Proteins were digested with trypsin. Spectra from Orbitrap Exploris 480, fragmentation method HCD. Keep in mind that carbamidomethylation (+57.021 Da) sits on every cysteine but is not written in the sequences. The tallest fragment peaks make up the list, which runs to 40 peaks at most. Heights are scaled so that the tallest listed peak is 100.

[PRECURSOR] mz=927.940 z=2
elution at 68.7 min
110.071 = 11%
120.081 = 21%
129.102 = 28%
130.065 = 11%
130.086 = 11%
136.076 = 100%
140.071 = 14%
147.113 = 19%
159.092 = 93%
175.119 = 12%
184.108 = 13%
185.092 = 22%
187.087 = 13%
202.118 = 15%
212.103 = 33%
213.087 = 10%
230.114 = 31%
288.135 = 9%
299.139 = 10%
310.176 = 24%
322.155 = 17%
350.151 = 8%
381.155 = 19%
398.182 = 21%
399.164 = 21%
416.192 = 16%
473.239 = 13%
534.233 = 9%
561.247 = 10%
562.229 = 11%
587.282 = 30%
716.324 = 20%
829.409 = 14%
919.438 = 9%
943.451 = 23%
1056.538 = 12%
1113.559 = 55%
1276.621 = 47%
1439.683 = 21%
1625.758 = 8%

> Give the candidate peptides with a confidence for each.
1. QTWYYGLNLENYYK: high

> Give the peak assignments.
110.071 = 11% unassigned
120.081 = 21% unassigned
129.102 = 28% y1-H2O
130.065 = 11% unassigned
130.086 = 11% y1-NH3
136.076 = 100% imm(Y)
140.071 = 14% unassigned
147.113 = 19% y1
159.092 = 93% imm(W)
175.119 = 12% unassigned
184.108 = 13% unassigned
185.092 = 22% unassigned
187.087 = 13% unassigned
202.118 = 15% a2
212.103 = 33% b2-H2O
213.087 = 10% b2-NH3
230.114 = 31% b2
288.135 = 9% TW internal
299.139 = 10% unassigned
310.176 = 24% y2
322.155 = 17% WY-CO internal
350.151 = 8% WY internal
381.155 = 19% unassigned
398.182 = 21% b3-H2O
399.164 = 21% b3-NH3
416.192 = 16% b3
473.239 = 13% y3
534.233 = 9% unassigned
561.247 = 10% b4-H2O
562.229 = 11% b4-NH3
587.282 = 30% y4
716.324 = 20% y5
829.409 = 14% y6
919.438 = 9% unassigned
943.451 = 23% y7
1056.538 = 12% y8
1113.559 = 55% y9
1276.621 = 47% y10
1439.683 = 21% y11
1625.758 = 8% y12

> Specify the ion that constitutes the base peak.
The peak at m/z 136.076 belongs to imm(Y), i.e. the immonium ion of tyrosine.

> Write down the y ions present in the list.
y1, y2, y3, y4, y5, y6, y7, y8, y9, y10, y11 and y12.